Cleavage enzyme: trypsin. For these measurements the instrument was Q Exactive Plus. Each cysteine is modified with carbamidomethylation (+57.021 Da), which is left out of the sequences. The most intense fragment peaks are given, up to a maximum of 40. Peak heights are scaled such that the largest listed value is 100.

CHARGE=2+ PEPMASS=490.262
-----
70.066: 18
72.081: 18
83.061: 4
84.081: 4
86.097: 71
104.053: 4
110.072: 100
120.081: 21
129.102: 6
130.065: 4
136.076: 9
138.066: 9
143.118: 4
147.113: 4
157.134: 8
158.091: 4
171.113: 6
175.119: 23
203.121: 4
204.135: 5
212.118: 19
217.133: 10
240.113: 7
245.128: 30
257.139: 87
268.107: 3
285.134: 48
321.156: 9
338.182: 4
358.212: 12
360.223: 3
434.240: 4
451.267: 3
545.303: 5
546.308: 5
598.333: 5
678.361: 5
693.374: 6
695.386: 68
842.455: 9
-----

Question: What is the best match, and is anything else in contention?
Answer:
* HFPFIYR | 0.99

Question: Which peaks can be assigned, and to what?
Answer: imm H at 110.072, a(2) at 257.139, imm L/I at 86.097, y(5) at 695.386, b(2) at 285.134, int FP at 245.128, y(1) at 175.119, imm F at 120.081, imm P at 70.066, int PFI at 358.212, int FP-CO at 217.133, y(2)-NH3 at 321.156, y(6) at 842.455, imm Y at 136.076, y(4) at 598.333, y(5)-NH3 at 678.361, y(1)-NH3 at 158.091, y(2) at 338.182, y(3)-NH3 at 434.240, y(3) at 451.267

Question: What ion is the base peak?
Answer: The m/z 110.072 peak is imm H, meaning the immonium ion of histidine.

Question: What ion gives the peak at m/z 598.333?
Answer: m/z 598.333, ion y(4), the last 4 residues (FIYR), charge 1+.

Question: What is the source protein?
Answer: Binder of sperm 5 (BSP5, A0AC11CGR6), residues 109 to 115; the same sequence is also encoded elsewhere (other genes: 1).